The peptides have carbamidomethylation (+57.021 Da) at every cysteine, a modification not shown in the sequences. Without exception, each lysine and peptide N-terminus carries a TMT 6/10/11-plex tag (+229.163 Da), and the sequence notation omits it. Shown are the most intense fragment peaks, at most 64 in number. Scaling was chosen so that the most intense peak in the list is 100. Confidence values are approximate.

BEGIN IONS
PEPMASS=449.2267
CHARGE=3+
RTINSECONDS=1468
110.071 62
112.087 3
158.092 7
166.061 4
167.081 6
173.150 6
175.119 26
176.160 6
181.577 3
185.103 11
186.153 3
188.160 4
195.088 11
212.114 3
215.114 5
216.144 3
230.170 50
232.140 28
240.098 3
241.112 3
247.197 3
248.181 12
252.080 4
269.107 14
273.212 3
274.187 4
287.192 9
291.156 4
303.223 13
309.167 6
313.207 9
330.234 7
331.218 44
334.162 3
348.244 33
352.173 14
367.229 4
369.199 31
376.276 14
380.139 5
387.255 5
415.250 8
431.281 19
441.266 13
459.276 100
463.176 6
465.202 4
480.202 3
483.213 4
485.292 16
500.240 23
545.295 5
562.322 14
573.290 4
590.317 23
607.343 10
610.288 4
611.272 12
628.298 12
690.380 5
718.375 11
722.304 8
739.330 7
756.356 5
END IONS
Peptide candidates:
1. TQMQQMHGR (firm, 99%)
Modifications: only the fixed ones
Precursor mass error: -0.8 ppm
Matched intensity: 72%
Bond coverage: 8 of 8
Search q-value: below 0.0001
Neutral mass: 1344.658 Da
What each peak is: 175.119 (y1); 232.140 (y2); 369.199 (y3); 185.103 (y3^2); 500.240 (y4); 628.298 (y5); 756.356 (y6); 331.218 (b1); 459.276 (b2); 590.317 (b3); 718.375 (b4); 158.092 (y1-NH3); 215.114 (y2-NH3); 352.173 (y3-NH3); 483.213 (y4-NH3); 611.272 (y5-NH3); 739.330 (y6-NH3); 441.266 (b2-H2O); 573.290 (b3-NH3); 303.223 (a1); 431.281 (a2); 562.322 (a3); 690.380 (a4); 195.088 (int(HG)); 241.112 (int(MH-CO)); 269.107 (int(MH)); 110.071 (immonium H); 112.087 (immonium R-NH3); 230.170 (tag ion)

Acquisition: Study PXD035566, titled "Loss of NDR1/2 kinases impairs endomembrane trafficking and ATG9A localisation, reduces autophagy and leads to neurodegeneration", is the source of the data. This sample is of Mus musculus origin. Conditions of this sample: strain: C57BL/6J background; material: hippocampus; time: postnatal day 20; extract: total proteome (phospho-enrichment flow-through), high-pH reversed-phase fraction; tmt mix: 5 control and 5 Ndr1/2 double knockout hippocampi; fraction: high-pH fraction 4. enzyme=trypsin. Fragmentation by HCD; spectra measured on Orbitrap Eclipse.